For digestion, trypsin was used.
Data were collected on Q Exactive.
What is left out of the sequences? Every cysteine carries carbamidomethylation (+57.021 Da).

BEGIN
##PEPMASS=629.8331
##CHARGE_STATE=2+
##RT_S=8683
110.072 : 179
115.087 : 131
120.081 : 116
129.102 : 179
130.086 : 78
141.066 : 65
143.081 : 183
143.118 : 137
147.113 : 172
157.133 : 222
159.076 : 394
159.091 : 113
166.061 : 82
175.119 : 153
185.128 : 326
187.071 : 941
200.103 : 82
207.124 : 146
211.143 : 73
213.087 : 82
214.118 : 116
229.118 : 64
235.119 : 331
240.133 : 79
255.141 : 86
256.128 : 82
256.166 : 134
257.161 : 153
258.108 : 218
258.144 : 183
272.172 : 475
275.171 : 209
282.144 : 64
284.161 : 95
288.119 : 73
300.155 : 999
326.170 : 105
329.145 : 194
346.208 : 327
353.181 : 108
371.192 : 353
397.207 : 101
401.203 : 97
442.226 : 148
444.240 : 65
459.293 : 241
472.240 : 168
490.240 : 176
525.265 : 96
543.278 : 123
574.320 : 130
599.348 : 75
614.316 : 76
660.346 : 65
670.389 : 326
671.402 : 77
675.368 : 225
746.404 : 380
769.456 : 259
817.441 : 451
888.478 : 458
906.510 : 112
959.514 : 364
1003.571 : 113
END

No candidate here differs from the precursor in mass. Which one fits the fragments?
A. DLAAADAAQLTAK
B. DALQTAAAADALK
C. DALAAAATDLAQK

Option C, DALAAAATDLAQK. Per candidate, the matched b and y ions number 8 for A, 4 for B and 14 for C.

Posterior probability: 99%
Ion assignments: 147.113 = y1; 275.171 = y2; 346.208 = y3; 459.293 = y4; 574.320 = y5; 675.368 = y6; 746.404 = y7; 817.441 = y8; 888.478 = y9; 959.514 = y10; 187.071 = b2; 300.155 = b3; 371.192 = b4; 442.226 = b5; 129.102 = y1-H2O; 130.086 = y1-NH3; 257.161 = y2-H2O; 258.144 = y2-NH3; 282.144 = b3-H2O; 353.181 = b4-H2O; 159.076 = a2; 115.087 = internal AA-CO; 143.081 = internal AA; 157.133 = internal AL-CO; 185.128 = internal AL; 200.103 = internal AQ; 214.118 = internal AAA; 229.118 = internal DL; 256.166 = internal ALA; 288.119 = internal ATD; 401.203 = internal ATDL